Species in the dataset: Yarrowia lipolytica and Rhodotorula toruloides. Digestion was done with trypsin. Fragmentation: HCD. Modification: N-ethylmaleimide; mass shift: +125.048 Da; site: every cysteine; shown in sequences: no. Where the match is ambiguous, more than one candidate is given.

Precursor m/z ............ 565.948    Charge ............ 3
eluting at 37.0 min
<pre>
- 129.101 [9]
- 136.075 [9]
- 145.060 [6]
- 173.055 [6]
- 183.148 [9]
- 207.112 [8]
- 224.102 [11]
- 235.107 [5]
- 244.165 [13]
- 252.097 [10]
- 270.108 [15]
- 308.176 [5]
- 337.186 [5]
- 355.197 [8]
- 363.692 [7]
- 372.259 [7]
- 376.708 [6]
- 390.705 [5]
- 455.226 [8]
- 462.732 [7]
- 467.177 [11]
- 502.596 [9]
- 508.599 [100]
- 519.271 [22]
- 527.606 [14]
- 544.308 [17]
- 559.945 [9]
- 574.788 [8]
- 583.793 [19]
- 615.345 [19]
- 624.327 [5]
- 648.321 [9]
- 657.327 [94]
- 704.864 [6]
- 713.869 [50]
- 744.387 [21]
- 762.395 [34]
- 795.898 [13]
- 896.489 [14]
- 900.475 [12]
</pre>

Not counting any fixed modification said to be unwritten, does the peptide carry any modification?
No modifications to list.

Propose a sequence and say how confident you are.
DGPLFEHGVEAGDKPK (confident, 99%)

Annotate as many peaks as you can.
| m/z | ion |
|---|---|
| 244.165 | y2 +PK |
| 372.259 | y3 +K |
| 544.308 | y5 +GD |
| 615.345 | y6 +A |
| 308.176 | y6++ |
| 744.387 | y7 +E |
| 900.475 | y9 +GV |
| 519.271 | y10++ +H |
| 583.793 | y11++ +E |
| 657.327 | y12++ +F |
| 713.869 | y13++ +L |
| 762.395 | y14++ +P |
| 508.599 | y14+++ |
| 527.606 | y15+++ +G |
| 173.055 | b2 +DG |
| 270.108 | b3 +P |
| 129.101 | y1-H2O |
| 363.692 | y7-H2O++ |
| 574.788 | y11-H2O++ |
| 648.321 | y12-H2O++ |
| 704.864 | y13-H2O++ |
| 252.097 | b3-H2O |
| 145.060 | a2 |
| 559.945 | precursor-H2O+++ |